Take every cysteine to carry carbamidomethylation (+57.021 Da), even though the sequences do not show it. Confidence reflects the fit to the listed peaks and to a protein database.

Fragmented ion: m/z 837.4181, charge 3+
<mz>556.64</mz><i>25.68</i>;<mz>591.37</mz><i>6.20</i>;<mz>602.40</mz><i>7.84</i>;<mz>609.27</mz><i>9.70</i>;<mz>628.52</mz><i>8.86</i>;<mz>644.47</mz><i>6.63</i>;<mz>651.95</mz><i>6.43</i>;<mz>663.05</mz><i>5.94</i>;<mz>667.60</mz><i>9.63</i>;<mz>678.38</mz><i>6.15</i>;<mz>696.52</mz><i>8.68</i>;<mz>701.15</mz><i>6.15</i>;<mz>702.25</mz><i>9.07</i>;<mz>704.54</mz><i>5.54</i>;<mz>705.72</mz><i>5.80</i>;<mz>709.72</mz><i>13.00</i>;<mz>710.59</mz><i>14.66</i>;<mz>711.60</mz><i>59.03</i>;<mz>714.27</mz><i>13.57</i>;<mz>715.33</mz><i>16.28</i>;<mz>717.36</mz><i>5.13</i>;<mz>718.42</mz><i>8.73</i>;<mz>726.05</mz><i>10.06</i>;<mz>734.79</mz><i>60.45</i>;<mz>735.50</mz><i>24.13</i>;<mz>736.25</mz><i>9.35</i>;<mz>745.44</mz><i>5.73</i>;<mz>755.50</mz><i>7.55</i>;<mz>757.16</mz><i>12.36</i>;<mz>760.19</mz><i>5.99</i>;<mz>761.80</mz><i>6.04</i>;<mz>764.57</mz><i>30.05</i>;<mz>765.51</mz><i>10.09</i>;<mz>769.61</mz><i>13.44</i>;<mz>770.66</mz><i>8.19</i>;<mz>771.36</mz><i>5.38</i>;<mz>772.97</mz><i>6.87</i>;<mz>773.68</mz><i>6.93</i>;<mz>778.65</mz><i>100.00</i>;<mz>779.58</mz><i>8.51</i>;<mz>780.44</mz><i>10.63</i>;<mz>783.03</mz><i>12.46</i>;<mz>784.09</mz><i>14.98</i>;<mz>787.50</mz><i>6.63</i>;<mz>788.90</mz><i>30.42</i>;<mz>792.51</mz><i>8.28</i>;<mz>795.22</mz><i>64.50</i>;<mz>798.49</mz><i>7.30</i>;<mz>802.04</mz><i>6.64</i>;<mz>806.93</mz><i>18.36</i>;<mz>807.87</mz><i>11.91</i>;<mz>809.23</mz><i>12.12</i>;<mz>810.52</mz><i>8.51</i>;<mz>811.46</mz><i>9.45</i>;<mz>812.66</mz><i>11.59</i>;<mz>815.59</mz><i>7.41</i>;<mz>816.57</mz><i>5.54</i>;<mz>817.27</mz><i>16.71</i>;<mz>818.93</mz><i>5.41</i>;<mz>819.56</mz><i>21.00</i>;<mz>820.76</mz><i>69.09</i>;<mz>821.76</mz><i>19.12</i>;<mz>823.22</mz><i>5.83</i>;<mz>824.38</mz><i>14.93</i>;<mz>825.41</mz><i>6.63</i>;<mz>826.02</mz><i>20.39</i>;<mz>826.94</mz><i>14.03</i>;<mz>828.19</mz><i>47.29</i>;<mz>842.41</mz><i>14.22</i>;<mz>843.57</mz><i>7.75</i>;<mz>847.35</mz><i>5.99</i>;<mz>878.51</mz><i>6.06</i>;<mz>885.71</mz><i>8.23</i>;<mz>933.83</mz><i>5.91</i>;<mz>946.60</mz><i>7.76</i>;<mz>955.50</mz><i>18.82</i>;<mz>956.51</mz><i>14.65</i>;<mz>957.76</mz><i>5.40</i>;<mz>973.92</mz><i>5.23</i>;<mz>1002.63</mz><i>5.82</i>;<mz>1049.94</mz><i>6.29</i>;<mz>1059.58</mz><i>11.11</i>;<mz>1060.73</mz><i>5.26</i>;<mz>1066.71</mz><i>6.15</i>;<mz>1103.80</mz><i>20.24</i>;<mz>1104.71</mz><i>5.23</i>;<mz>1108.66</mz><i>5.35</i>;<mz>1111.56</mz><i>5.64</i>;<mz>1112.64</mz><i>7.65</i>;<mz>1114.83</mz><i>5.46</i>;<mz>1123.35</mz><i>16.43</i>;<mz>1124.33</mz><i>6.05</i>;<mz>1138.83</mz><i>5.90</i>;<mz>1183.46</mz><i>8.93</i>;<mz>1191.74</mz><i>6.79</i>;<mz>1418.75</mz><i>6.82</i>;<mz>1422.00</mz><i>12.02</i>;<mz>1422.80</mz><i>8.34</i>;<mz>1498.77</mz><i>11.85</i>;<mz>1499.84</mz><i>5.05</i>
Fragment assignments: y11++ or b10++ = 628.52, y6 = 644.47, y12++ = 702.25, b11++ = 709.72, y18+++ = 711.60, a6 = 735.50, b18+++ = 736.25, b12-H2O++ = 769.61, b12++ = 778.65, b20+++ = 788.90, y20+++ = 795.22, y14++ = 817.27, y8-H2O = 824.38, b13-H2O++ = 826.02, y8 = 842.41, y8 iso1 = 843.57, b7 = 878.51, y9 = 955.50, y9 iso1 = 956.51, b16++ = 1002.63, y18++ = 1066.71, b18++ = 1103.80, b9 = 1108.66, y19++ = 1123.35, y20++ = 1191.74, b11 = 1418.75
Putative IDs:
* KHIVERN[Deamidated]TEFYHIPTHSDASK | moderate
* KHIVER[Deamidated]NTEFYHIPTHSDASK | very low
Protein match: PDZ and LIM domain protein 5 (Pdlim5, Q8CI51)

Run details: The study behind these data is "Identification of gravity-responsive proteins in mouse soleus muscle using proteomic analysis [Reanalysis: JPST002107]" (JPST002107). Organism of origin: Mus musculus. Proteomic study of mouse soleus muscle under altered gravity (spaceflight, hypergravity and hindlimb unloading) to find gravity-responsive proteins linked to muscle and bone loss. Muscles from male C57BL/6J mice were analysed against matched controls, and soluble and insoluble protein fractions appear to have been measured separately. Soleus muscle proteins, apparently split into soluble and insoluble fractions, tryptic digestion, LC-MS/MS data-dependent acquisition on LTQ Orbitrap Elite; Mascot search against UniProt, 1% FDR; label-free quantification in Progenesis. The sample: strain: C57BL/6J; material: soleus muscle; treatment: hindlimb unloading. The proteins were cleaved with trypsin. Tandem mass spectra were obtained on LTQ Orbitrap Elite. Fragment masses are of low resolution, good to about 0.5 m/z.